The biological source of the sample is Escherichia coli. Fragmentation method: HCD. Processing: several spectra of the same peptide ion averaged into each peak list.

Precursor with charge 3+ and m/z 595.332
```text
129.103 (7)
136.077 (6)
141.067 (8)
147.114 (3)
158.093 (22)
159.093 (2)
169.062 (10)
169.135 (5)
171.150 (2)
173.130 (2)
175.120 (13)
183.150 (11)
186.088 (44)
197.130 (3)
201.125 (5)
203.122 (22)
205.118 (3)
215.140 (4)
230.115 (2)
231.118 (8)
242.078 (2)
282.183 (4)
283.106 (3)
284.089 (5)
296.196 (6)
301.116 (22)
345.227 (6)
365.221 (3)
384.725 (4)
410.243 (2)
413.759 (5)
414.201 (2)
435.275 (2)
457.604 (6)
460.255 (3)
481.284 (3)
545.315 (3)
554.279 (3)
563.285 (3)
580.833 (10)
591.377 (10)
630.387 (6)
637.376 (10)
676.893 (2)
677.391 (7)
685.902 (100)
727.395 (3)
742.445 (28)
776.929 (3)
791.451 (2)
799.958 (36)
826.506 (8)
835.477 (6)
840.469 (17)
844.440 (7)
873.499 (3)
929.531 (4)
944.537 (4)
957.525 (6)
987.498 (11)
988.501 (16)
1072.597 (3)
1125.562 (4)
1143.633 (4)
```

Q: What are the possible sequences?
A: NADLPLAQAAIDRFIR [99%]

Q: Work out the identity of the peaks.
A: {"y12^2+": 685.902, "b2": 186.088, "y14^2+": 799.958, "y13^2+": 742.445, "a2": 158.093, "b3": 301.116, "y1": 175.120, "b2-NH3": 169.062, "y10^2+": 580.833, "y11^2+": 637.376, "y4": 591.377, "y12-NH3^2+": 677.391, "y15^2+": 835.477, "b3-NH3": 284.089, "y10-NH3": 1143.633, "internal-PLA": 282.183, "y8-NH3": 944.537, "b3-H2O": 283.106, "y9^2+": 545.315, "y8^2+": 481.284, "y7-NH3": 873.499, "y9-NH3": 1072.597, "a2 isotope": 159.093, "y14-NH3^2+": 791.451, "y12-H2O^2+": 676.893, "y3": 435.275, "internal-PLAQ": 410.243, "b4": 414.201}

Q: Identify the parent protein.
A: Outer membrane protein assembly factor BamD (bamD, P0AC02), residues 82 to 97.

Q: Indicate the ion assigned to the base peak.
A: The signal at m/z 685.902 is annotated y12^2+: the last 12 residues (PLAQAAIDRFIR), charge 2+.

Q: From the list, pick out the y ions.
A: y1, y3, y4, y8, y9, y10, y11, y12, y13, y14 and y15.